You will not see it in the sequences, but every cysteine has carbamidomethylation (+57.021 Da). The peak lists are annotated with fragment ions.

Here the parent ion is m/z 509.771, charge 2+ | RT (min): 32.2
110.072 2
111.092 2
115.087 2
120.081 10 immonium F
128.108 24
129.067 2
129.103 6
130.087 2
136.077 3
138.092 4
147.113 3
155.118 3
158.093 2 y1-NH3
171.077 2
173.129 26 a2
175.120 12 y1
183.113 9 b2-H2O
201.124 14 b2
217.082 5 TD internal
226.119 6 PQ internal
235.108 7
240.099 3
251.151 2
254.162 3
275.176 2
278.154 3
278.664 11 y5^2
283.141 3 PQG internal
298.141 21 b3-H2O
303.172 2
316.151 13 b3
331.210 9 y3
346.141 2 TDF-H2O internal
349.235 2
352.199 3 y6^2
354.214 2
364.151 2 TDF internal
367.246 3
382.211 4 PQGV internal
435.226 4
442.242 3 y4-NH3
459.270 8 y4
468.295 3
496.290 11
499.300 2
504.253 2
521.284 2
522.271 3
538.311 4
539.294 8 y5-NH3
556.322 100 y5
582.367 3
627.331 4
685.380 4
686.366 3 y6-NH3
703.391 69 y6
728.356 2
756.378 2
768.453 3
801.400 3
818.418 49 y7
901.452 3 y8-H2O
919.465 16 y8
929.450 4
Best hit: VTDFPQGVR
Probability: 99%
Mods: none
Formula: C45H71N13O14
Explained intensity: 75%
Bonds covered: 7 of 8
Protein match: Hsp70-binding protein 1 (HSPBP1, Q9NZL4)
Position in protein: 300-308
Observed mass: 1017.527 Da

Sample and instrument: The sample is from Homo sapiens. Fragmentation by HCD.